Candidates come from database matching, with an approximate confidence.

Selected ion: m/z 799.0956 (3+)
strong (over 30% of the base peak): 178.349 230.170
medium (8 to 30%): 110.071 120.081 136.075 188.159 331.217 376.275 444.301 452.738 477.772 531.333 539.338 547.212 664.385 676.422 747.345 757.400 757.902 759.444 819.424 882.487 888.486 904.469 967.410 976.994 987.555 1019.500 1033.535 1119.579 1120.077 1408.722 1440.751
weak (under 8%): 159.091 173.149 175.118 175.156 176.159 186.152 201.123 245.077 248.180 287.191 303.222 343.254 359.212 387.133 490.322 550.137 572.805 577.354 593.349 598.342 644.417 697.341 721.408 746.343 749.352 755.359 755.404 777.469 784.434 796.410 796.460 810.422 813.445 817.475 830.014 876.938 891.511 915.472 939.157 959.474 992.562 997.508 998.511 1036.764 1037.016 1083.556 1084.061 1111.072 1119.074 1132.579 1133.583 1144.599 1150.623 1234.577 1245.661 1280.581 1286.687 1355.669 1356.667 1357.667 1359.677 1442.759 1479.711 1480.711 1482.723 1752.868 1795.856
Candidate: (tmt)-TLSLDEVYLIDSGAQYK(tmt) plus a sodium ion in place of a proton (+21.982 Da), site not determined
Probability: 0.90
Alternative assignments: n/a
Measured neutral mass: 2394.265 Da
Peaks accounted for:
m/z 230.17: cleaved tag
m/z 376.28: y1
m/z 331.22: b1
m/z 759.44: b5
m/z 888.49: b6
m/z 136.08: imm(Y)
m/z 539.34: y2
m/z 882.49: y6
m/z 987.56: b7
m/z 444.30: b2
m/z 1408.72: y10
m/z 531.33: b3
m/z 1019.50: y7
m/z 1245.66: y9
m/z 303.22: a1
m/z 1133.58: y8 isotope
m/z 1132.58: y8
m/z 644.42: b4
m/z 721.41: y4-NH3
m/z 1150.62: b8

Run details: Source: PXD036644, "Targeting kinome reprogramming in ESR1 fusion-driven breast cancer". Species listed for the study: Homo sapiens and Mus musculus. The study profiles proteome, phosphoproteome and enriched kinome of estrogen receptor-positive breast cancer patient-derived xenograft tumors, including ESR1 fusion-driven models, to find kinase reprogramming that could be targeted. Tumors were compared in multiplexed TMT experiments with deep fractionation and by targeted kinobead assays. Conditions of this sample: material: patient-derived xenograft tumor; clinical group: ER-positive breast cancer; fraction: 04. The digesting enzyme was trypsin. MS/MS on LTQ Orbitrap, fragmentation by HCD.